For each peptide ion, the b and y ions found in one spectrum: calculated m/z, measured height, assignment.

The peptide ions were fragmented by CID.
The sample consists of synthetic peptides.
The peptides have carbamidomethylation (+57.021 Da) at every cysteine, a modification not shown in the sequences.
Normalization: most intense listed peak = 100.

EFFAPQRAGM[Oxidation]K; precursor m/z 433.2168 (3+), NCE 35
147.113|1 = y1
176.088|1 = y3 2+
277.118|1 = b2
289.658|1 = y5 2+
294.148|1 = y2
351.170|1 = y3
353.687|1 = y6 2+
402.213|100 = y7 2+
422.207|2 = y4
424.187|5 = b3
437.732|11 = y8 2+
438.722|5 = b7 2+
495.224|1 = b4
511.266|12 = y9 2+
576.269|1 = b10 2+
578.308|1 = y5
584.800|1 = y10 2+
592.277|1 = b5
706.366|1 = y6
720.335|1 = b6

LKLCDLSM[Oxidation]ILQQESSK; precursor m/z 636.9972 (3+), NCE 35
234.145|5 = y2
242.186|5 = b2
258.154|1 = b4 2+
289.643|1 = y5 2+
321.177|10 = y3
353.672|5 = y6 2+
355.270|2 = b3
372.210|1 = b6 2+
410.214|16 = y7 2+
415.726|1 = b7 2+
450.219|17 = y4
466.756|7 = y8 2+
489.243|20 = b8 2+
515.301|3 = b4
540.274|11 = y9 2+
545.785|38 = b9 2+
578.278|35 = y5
583.790|8 = y10 2+
602.327|61 = b10 2+
630.328|5 = b5
666.357|23 = b11 2+
697.845|4 = y12 2+
706.337|100 = y6
730.386|20 = b12 2+
743.412|11 = b6
777.861|1 = y13 2+
794.907|23 = b13 2+
819.421|47 = y7
830.444|9 = b7
834.403|11 = y14 2+
838.423|17 = b14 2+
881.939|11 = b15 2+
898.450|4 = y15 2+
932.505|14 = y8
977.479|20 = b8
1079.540|1 = y9
1090.563|21 = b9
1166.572|1 = y10
1203.648|6 = b10
1331.706|1 = b11

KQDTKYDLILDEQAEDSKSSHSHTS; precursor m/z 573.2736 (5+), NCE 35
190.087|1 = y5 3+
201.115|2 = b5 3+
207.098|2 = y2
216.098|1 = y4 2+
219.098|1 = y6 3+
237.121|1 = b4 2+
248.109|1 = y7 3+
257.161|1 = b2
284.627|1 = y5 2+
301.169|1 = b5 2+
319.818|3 = y9 3+
328.143|1 = y6 2+
331.506|1 = b8 3+
344.156|3 = y3
358.160|5 = y10 3+
369.201|1 = b9 3+
371.659|1 = y7 2+
372.188|19 = b3
382.701|1 = b6 2+
401.174|5 = y11 3+
424.853|22 = y12 3+
431.188|5 = y4
440.214|11 = b7 2+
445.238|2 = b11 3+
467.539|9 = y13 3+
473.235|5 = b4
479.223|22 = y9 2+
488.252|11 = b12 3+
496.756|16 = b8 2+
510.554|8 = y14 3+
530.939|13 = b13 3+
536.736|29 = y10 2+
548.896|17 = y15 3+
553.298|48 = b9 2+
554.618|15 = b14 3+
586.591|10 = y16 3+
597.632|4 = b15 3+
601.258|64 = y11 2+
601.330|64 = b5
609.840|53 = b10 2+
624.285|81 = y17 3+
635.974|3 = b16 3+
636.776|100 = y12 2+
655.279|2 = y6
661.980|8 = y18 3+
664.985|28 = b17 3+
667.354|99 = b11 2+
700.805|18 = y13 2+
707.683|1 = b18 3+
731.875|78 = b12 2+
736.694|4 = b19 3+
742.311|6 = y7
754.677|7 = y20 3+
764.394|3 = b6
765.327|10 = y14 2+
765.704|10 = b20 3+
795.904|65 = b13 2+
797.375|23 = y21 3+
811.391|1 = b21 3+
822.840|28 = y15 2+
831.423|17 = b14 2+
840.401|1 = b22 3+
869.400|1 = y23 3+
870.406|7 = y8
879.382|19 = y16 2+
879.421|19 = b7
895.944|1 = b15 2+
912.086|1 = y24 3+
919.770|1 = b24 3+
935.924|3 = y17 2+
953.457|2 = b16 2+
957.438|2 = y9
992.466|3 = y18 2+
992.505|3 = b8
996.973|1 = b17 2+
1072.465|1 = y10
1104.537|1 = b19 2+
1105.589|2 = b9
1131.511|1 = y20 2+
1148.053|1 = b20 2+
1201.508|1 = y11
1216.582|1 = b21 2+
1218.673|1 = b10
1246.083|1 = y22 2+
1333.700|1 = b11
1400.604|1 = y13
1462.742|1 = b12

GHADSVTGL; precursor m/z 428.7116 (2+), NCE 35
132.102|9 = y1
189.123|51 = y2
195.088|1 = b2
266.125|1 = b3
284.130|1 = b6 2+
290.171|71 = y3
334.654|2 = b7 2+
363.164|16 = b8 2+
381.152|2 = b4
389.239|2 = y4
400.201|5 = y8 2+
468.184|2 = b5
476.271|1 = y5
567.252|86 = b6
591.298|1 = y6
662.336|1 = y7
668.300|100 = b7
725.321|53 = b8
799.394|1 = y8

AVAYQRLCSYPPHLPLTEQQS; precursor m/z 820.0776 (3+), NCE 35
234.108|1 = y2
242.150|1 = b3
345.190|2 = b6 2+
362.167|2 = y3
405.213|1 = b4
481.747|5 = b8 2+
491.210|3 = y4
525.263|5 = b9 2+
533.272|3 = b5
575.299|3 = y10 2+
592.257|8 = y5
606.795|9 = b10 2+
655.322|11 = b11 2+
689.373|16 = b6
748.873|8 = y13 2+
772.377|9 = b13 2+
802.394|100 = y7
802.457|100 = b7
828.888|6 = y14 2+
828.919|6 = b14 2+
877.446|2 = b15 2+
885.430|5 = y15 2+
915.478|3 = y8
933.988|14 = b16 2+
962.488|4 = b8
963.481|6 = y16 2+
1027.510|6 = y17 2+
1049.033|20 = b18 2+
1049.520|35 = b9
1052.537|3 = y9
1109.042|5 = y18 2+
1149.590|2 = y10
1177.092|3 = b20 2+
1194.094|2 = y20 2+
1212.583|23 = b10
1246.643|7 = y11
1309.636|1 = b11
1406.688|1 = b12
1409.706|1 = y12
1543.747|1 = b13

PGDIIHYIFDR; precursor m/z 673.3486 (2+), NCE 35
270.108|30 = b3
290.146|2 = y2
317.171|1 = b6 2+
357.184|1 = y5 2+
383.193|28 = b4
425.714|7 = y6 2+
437.214|14 = y3
455.245|1 = b8 2+
482.256|2 = y7 2+
496.277|16 = b5
528.779|1 = b9 2+
538.798|8 = y8 2+
550.298|22 = y4
586.293|2 = b10 2+
596.311|13 = y9 2+
624.822|17 = y10 2+
633.336|28 = b6
713.362|49 = y5
796.399|17 = b7
850.421|100 = y6
909.483|14 = b8
963.505|45 = y7
1056.551|3 = b9
1076.589|9 = y8
1171.578|20 = b10
1191.616|2 = y9
1248.637|2 = y10

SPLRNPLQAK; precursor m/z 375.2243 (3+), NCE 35
109.579|1 = y2 2+
147.113|2 = y1
185.092|5 = b2
218.150|2 = y2
227.642|2 = b4 2+
230.150|1 = y4 2+
278.676|28 = y5 2+
284.664|8 = b5 2+
298.176|3 = b3
333.190|7 = b6 2+
335.698|1 = y6 2+
346.208|100 = y3
389.732|5 = b7 2+
413.748|12 = y7 2+
453.761|3 = b8 2+
454.277|3 = b4
459.293|5 = y4
470.290|84 = y8 2+
489.280|3 = b9 2+
518.817|32 = y9 2+
556.345|9 = y5
568.320|13 = b5
665.373|1 = b6
670.388|1 = y6
778.457|1 = b7
906.516|1 = b8

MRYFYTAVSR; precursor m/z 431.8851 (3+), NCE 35
175.119|26 = y1
181.113|3 = y3 2+
216.632|11 = y4 2+
226.110|1 = b3 2+
262.151|36 = y2
267.156|30 = y5 2+
288.149|13 = b2
299.644|3 = b4 2+
348.687|7 = y6 2+
361.219|100 = y3
381.176|33 = b5 2+
432.257|3 = y4
451.212|5 = b3
467.218|89 = b7 2+
503.753|6 = y8 2+
516.752|20 = b8 2+
533.304|45 = y5
560.268|6 = b9 2+
581.804|4 = y9 2+
598.281|15 = b4
696.367|3 = y6
761.344|18 = b5
862.392|8 = b6
933.429|3 = b7

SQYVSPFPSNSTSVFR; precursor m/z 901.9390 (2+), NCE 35
322.187|3 = y2
379.161|14 = b3
421.256|2 = y3
449.225|1 = y8 2+
478.230|11 = b4
497.751|1 = y9 2+
508.288|3 = y4
565.262|14 = b5
571.285|1 = y10 2+
609.336|3 = y5
619.812|7 = y11 2+
662.314|1 = b6
663.328|19 = y12 2+
696.367|5 = y6
712.862|4 = y13 2+
809.383|16 = b7
810.410|11 = y7
858.423|1 = y15 2+
897.442|1 = y8
906.436|1 = b8
993.468|2 = b9
994.495|60 = y9
1107.510|2 = b10
1141.564|6 = y10
1194.543|1 = b11
1238.616|100 = y11
1295.590|2 = b12
1325.648|69 = y12
1382.622|1 = b13
1424.717|12 = y13
1481.691|3 = b14
1587.780|3 = y14
1628.759|2 = b15

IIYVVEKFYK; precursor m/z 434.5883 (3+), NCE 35
147.113|1 = y1
227.175|30 = b2
229.126|1 = y3 2+
293.173|1 = y4 2+
310.176|1 = y2
357.695|1 = y5 2+
390.239|1 = b3
407.229|4 = y6 2+
423.260|1 = b7 2+
457.245|8 = y3
489.307|1 = b4
496.794|1 = b8 2+
578.326|1 = b9 2+
585.340|2 = y4
588.376|1 = b5
594.837|100 = y9 2+
714.382|2 = y5
717.418|1 = b6
813.451|7 = y6
845.513|1 = b7
912.519|1 = y7
992.582|1 = b8
1075.582|1 = y8

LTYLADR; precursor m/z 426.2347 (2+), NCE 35
175.119|2 = y1
215.139|32 = b2
290.146|4 = y2
319.169|11 = y5 2+
361.183|23 = y3
369.693|1 = y6 2+
378.202|4 = b3
474.267|16 = y4
491.286|10 = b4
562.324|2 = b5
637.330|100 = y5
677.350|1 = b6
738.378|7 = y6

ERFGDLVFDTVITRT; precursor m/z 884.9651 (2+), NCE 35
276.167|1 = y2
286.151|2 = b2
377.214|1 = y3
403.224|1 = y7 2+
409.214|1 = b7 2+
433.219|2 = b3
490.241|4 = b4
490.298|4 = y4
526.293|1 = y9 2+
540.261|1 = b9 2+
582.835|1 = y10 2+
589.367|10 = y5
605.268|69 = b5
640.320|1 = b11 2+
640.348|1 = y11 2+
668.859|1 = y12 2+
690.414|100 = y6
718.352|3 = b6
742.393|2 = y13 2+
747.385|5 = b13 2+
805.441|7 = y7
817.420|6 = b7
820.444|71 = y14 2+
825.436|34 = b14 2+
952.510|14 = y8
964.489|5 = b8
1051.578|9 = y9
1079.516|87 = b9
1164.662|93 = y10
1180.563|2 = b10
1279.632|8 = b11
1279.689|8 = y11
1336.711|4 = y12
1392.716|5 = b12
1483.779|8 = y13
1493.763|1 = b13
1649.865|1 = b14